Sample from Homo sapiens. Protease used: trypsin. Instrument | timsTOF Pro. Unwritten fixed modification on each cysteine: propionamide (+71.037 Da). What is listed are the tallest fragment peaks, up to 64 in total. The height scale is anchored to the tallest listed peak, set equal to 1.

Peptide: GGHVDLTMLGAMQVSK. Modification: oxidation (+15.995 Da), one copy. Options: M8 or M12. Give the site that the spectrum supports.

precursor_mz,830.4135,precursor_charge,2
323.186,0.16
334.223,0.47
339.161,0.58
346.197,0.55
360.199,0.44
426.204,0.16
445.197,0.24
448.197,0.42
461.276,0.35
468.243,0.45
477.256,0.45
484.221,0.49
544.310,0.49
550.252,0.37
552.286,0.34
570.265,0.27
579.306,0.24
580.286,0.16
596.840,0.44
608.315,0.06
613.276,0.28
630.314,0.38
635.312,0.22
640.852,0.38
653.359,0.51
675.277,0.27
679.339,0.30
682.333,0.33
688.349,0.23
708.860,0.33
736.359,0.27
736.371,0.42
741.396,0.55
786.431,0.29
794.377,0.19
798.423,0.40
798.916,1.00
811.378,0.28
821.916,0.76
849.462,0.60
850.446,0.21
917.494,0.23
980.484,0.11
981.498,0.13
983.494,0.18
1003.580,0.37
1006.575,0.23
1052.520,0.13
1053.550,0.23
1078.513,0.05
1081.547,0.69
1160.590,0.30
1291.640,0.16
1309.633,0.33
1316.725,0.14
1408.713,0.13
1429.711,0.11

y6 at 679.339, y7 at 736.371 and y8 at 849.462 will fit M12 but will not fit M8. The modified residue is M12: GGHVDLTMLGAM[+15.9949]QVSK.

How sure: firm, 99%
Annotation: precursor-NH3++ at 821.916, y10 at 1081.547, y8 at 849.462, y5-CH4SO at 544.310, b5-H2O at 448.197, y7 at 736.371, precursor-CH4SO++ at 798.423, y4 at 461.276, y12 at 1309.633, y6 at 679.339, b8 at 811.378, y12-H2O at 1291.640, b10 at 981.498, b11 at 1052.520, y13 at 1408.713, y9 at 980.484, y5 at 608.315